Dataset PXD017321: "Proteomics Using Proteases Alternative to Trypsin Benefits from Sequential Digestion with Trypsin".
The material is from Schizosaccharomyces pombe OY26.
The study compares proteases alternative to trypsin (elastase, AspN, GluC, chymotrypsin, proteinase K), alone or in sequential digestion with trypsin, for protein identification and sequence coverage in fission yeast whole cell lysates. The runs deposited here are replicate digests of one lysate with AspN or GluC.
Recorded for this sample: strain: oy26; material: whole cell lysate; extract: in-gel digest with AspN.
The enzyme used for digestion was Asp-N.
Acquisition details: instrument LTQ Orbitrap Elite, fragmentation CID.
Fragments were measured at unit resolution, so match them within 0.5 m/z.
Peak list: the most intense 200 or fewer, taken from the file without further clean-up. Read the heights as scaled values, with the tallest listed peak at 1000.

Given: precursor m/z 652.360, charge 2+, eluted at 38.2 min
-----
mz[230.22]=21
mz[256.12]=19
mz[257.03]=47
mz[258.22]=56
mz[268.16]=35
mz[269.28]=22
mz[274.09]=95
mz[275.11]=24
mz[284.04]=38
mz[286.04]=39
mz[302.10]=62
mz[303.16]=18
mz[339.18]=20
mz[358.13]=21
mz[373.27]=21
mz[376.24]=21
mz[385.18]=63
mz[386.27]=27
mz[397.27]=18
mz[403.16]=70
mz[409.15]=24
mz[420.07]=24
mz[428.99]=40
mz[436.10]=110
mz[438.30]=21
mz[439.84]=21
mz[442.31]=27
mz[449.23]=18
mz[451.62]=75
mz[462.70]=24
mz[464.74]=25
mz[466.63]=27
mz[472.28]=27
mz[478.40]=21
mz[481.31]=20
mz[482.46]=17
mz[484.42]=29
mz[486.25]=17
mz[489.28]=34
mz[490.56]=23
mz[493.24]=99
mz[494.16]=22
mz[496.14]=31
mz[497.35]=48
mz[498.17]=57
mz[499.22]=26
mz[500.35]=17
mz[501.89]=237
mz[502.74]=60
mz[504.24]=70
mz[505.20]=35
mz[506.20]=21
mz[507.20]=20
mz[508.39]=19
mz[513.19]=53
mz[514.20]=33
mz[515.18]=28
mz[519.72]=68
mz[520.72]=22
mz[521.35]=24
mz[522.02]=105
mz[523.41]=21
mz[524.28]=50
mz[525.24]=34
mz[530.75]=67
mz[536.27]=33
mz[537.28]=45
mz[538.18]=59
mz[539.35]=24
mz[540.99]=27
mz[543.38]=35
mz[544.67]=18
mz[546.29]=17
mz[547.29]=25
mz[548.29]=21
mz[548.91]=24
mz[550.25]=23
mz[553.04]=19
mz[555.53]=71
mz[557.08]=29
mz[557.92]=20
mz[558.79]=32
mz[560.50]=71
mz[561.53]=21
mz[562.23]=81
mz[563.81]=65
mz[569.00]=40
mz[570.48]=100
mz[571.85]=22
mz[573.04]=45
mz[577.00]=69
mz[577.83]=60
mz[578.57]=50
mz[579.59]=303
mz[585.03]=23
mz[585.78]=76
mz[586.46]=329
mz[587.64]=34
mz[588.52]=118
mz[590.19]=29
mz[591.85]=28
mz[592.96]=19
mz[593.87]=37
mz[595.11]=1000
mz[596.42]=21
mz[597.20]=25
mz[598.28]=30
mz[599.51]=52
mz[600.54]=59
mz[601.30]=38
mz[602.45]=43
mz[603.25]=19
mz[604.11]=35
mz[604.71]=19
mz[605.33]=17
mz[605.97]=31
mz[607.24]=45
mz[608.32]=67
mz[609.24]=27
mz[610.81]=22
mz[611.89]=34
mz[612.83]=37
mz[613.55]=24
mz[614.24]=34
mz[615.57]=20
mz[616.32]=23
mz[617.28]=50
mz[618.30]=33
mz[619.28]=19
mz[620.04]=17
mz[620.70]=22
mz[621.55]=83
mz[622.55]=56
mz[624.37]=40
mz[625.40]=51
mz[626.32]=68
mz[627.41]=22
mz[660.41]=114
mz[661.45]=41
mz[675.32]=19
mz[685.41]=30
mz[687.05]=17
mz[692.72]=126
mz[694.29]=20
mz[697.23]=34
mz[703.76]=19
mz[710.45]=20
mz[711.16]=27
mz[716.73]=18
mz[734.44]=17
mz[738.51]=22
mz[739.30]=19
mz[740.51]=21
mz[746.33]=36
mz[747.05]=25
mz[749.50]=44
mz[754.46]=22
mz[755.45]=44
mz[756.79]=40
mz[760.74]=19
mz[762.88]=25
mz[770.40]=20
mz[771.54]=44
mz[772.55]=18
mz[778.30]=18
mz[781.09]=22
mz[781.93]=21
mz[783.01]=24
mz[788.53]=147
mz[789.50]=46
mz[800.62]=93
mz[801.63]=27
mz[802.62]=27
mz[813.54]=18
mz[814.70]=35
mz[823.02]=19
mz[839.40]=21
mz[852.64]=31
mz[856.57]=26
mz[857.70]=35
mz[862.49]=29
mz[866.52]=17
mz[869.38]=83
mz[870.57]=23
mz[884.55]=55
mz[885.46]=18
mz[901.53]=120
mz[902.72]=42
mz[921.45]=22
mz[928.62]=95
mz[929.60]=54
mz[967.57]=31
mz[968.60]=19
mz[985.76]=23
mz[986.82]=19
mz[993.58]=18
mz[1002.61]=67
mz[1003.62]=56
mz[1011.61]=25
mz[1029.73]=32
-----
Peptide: DWTLKRKTQQ - 99%
Modified residues: none; Share of listed intensity explained: 29%; Cleavages seen: 8 of 9; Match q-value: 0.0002; Organism: Schizosaccharomyces pombe; Measured neutral mass: 1302.705 Da
Marked peaks:
- y3, 376.24
- y4, 504.24
- y5, 660.41
- y6, 788.53
- y7, 901.53
- y8++, 501.89
- y9++, 595.11
- b2, 302.10
- b3, 403.16
- b6, 800.62
- b7, 928.62
- b9++, 579.59
- b3-H2O, 385.18
- a2, 274.09
- y5 iso1, 661.45
- y6 iso1, 789.50
- b6 iso1, 801.63
- y7 iso1, 902.72
- b7 iso1, 929.60